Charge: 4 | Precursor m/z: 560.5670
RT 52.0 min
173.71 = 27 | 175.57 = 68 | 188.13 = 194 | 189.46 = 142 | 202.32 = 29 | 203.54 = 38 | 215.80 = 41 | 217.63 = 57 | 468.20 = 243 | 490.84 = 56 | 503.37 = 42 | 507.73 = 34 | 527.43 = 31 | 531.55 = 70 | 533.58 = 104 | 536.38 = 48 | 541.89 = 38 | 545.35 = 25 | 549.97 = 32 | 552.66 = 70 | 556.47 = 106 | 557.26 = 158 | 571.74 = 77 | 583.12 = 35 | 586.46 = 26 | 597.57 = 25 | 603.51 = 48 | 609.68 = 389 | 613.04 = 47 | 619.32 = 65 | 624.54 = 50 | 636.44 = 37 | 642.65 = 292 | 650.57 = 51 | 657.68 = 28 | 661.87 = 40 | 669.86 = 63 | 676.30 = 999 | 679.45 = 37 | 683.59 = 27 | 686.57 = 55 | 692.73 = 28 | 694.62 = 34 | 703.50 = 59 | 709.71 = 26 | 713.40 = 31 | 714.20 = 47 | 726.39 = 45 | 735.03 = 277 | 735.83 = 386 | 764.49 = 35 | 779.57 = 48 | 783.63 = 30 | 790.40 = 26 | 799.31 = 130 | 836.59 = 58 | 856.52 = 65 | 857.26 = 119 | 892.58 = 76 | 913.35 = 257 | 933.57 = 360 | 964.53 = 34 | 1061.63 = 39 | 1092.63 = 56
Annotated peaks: 650.57 [y5] | 779.57 [y6] | 836.59 [y7] | 933.57 [y8] | 1061.63 [y9] | 613.04 [y10++] | 686.57 [y11++] | 735.03 [y12++] | 799.31 [y13++] | 856.52 [y14++] | 913.35 [y15++] | 556.47 [parent-H2O++++]
Ranked matches: {"TLTVLDKPFYKPGETVKFR": "near certain"}
Modified residues: none | Explained intensity: 24% | Cleavages seen: 11 of 18 | From protein: Alpha-2-macroglobulin-like protein 1 isoform X1 (LOC110069780, A0ABM5FQT1) | Protein's organism: Pogona vitticeps | Order not fixed by the main ion series: T1-V4, T15-R19

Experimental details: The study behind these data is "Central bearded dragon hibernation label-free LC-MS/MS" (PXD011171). The specimen is from Pogona vitticeps. The proteins had been digested by trypsin. Instrument = Orbitrap Fusion Lumos. Low-resolution MS/MS; allow 0.5 m/z on fragment masses.